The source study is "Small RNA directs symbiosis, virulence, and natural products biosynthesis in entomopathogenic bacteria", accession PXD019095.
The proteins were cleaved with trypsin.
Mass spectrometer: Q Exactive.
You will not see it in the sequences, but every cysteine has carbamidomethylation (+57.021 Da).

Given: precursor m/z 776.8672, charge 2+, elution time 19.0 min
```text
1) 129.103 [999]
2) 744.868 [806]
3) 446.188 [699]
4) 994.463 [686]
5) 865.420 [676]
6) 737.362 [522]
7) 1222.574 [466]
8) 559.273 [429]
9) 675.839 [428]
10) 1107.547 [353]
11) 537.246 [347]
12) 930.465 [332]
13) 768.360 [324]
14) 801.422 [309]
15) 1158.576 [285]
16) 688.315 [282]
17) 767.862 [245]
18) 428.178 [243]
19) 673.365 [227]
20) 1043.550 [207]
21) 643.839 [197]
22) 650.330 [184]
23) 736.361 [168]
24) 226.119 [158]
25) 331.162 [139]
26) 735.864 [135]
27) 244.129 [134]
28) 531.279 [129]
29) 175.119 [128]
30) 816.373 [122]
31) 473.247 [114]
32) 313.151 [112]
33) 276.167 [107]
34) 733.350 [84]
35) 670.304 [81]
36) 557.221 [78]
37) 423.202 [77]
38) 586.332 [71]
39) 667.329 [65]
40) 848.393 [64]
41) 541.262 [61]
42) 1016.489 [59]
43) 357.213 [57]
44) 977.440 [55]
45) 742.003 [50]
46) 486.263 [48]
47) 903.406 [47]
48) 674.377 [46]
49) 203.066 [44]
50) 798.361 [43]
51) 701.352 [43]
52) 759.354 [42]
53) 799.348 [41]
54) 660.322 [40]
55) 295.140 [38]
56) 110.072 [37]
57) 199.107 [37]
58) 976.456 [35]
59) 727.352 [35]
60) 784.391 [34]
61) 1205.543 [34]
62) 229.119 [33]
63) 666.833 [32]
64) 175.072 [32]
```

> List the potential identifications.
  SDKDLEQSINM(+15.99)TR [99%]

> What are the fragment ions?
  175.119 y1
  276.167 y2
  423.202 y3
  537.246 y4
  650.330 y5
  737.362 y6
  865.420 y7
  994.463 y8
  1107.547 y9
  1222.574 y10
  675.839 y11²⁺
  733.350 y12²⁺
  203.066 b2
  331.162 b3
  446.188 b4
  559.273 b5
  688.315 b6
  816.373 b7
  903.406 b8
  1016.489 b9
  473.247 y4-CH4SO
  586.332 y5-CH4SO
  673.365 y6-CH4SO
  801.422 y7-CH4SO
  848.393 y7-NH3
  930.465 y8-CH4SO
  976.456 y8-H2O
  977.440 y8-NH3
  1043.550 y9-CH4SO
  1158.576 y10-CH4SO
  1205.543 y10-NH3
  643.839 y11-CH4SO²⁺
  666.833 y11-H2O²⁺
  667.329 y11-NH3²⁺
  701.352 y12-CH4SO²⁺
  313.151 b3-H2O
  428.178 b4-H2O
  541.262 b5-H2O
  670.304 b6-H2O
  798.361 b7-H2O
  799.348 b7-NH3
  175.072 a2
  531.279 a5
  660.322 a6
  744.868 parent-CH4SO²⁺
  767.862 parent-H2O²⁺
  768.360 parent-NH3²⁺
  229.119 int. DL
  244.129 int. DK
  357.213 int. KDL
  486.263 int. KDLE
  674.377 y6-CH4SO M+1

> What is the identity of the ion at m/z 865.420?
The m/z 865.420 peak is y7, meaning the last 7 residues (QSINMTR), charge 1+.

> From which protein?
Biotin carboxylase (accC, A0A6L9JUL8), residues 174 to 186.

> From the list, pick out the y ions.
y1, y2, y3, y4, y5, y6, y7, y8, y9, y10, y11 and y12.

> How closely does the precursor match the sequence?
Calc. m/z 776.8672, error 0.0 ppm.